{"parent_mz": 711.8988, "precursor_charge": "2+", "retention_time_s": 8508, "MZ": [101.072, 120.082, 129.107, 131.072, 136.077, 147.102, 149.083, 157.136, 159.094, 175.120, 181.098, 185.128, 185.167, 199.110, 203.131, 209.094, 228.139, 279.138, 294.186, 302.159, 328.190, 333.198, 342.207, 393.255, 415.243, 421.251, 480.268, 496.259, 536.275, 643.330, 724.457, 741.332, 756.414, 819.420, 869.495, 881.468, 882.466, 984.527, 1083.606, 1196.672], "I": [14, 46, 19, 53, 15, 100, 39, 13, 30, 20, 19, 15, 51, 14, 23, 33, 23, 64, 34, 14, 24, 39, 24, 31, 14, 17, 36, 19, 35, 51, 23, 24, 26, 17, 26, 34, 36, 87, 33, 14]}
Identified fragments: 333.198 = y2; 480.268 = y3; 643.330 = y4; 756.414 = y5; 869.495 = y6; 984.527 = y7; 1083.606 = y8; 1196.672 = y9; 209.094 = b2-H2O; 421.251 = b4-H2O; 536.275 = b5-H2O; 199.110 = a2; 328.190 = internal LVD; 342.207 = internal DLI; 120.082 = imm. F; 136.077 = imm. Y; 159.094 = imm. W
What it could be:
* EPLVDLIYFWK (confidence 0.99)
Modified residues: none; Theoretical neutral mass: 1421.7595 Da; Precursor mass error: +16.5 ppm; Share of listed intensity explained: 44%; Organism: Homo sapiens; Observed mass: 1421.783 Da; Stretches of unproven order: E1-P2, W10-K11

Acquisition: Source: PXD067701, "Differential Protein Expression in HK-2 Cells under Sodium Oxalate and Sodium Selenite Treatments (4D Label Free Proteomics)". The origin of the sample is Homo sapiens. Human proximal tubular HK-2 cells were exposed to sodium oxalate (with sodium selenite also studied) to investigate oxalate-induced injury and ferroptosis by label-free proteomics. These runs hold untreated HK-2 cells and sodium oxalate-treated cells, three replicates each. Sample details: strain: HK-2; material: cells; treatment: sodium oxalate. Proteins were proteolysed with trypsin. MS2 spectra: HCD, acquired on Q Exactive.